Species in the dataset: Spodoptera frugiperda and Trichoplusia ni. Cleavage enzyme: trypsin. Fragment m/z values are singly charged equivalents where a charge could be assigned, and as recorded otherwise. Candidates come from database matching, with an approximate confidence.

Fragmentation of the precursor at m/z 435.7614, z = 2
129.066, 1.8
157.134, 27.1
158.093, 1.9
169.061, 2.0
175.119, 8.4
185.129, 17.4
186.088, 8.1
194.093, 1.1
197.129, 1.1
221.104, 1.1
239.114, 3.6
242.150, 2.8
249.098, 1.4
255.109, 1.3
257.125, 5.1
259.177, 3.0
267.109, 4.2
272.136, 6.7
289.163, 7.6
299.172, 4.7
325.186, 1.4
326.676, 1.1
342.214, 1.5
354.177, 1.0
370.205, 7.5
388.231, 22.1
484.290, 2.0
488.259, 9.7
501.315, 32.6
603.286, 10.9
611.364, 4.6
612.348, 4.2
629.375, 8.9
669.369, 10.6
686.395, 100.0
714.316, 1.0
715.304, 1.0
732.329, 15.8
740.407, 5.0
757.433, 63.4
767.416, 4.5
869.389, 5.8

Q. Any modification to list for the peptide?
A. No, none to report.

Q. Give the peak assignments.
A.
| m/z | ion |
|---|---|
| 686.395 | y6 |
| 757.433 | y7 |
| 501.315 | y4 |
| 157.134 | a2 |
| 388.231 | y3 |
| 185.129 | b2 |
| 669.369 | y6-NH3 |
| 629.375 | y5 |
| 175.119 | y1 |
| 186.088 | int GQ |
| 289.163 | y2 |
| 370.205 | b4 |
| 272.136 | y2-NH3 |
| 257.125 | int AGQ |
| 740.407 | y7-NH3 |
| 299.172 | int GQI |
| 612.348 | y5-NH3 |
| 242.150 | b3 |
| 484.290 | y4-NH3 |
| 158.093 | y1-NH3 |
| 129.066 | int AG |
| 342.214 | a4 |

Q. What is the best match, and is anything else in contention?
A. {"LAGQIVNR": "confident"}

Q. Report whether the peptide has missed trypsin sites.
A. Zero missed sites.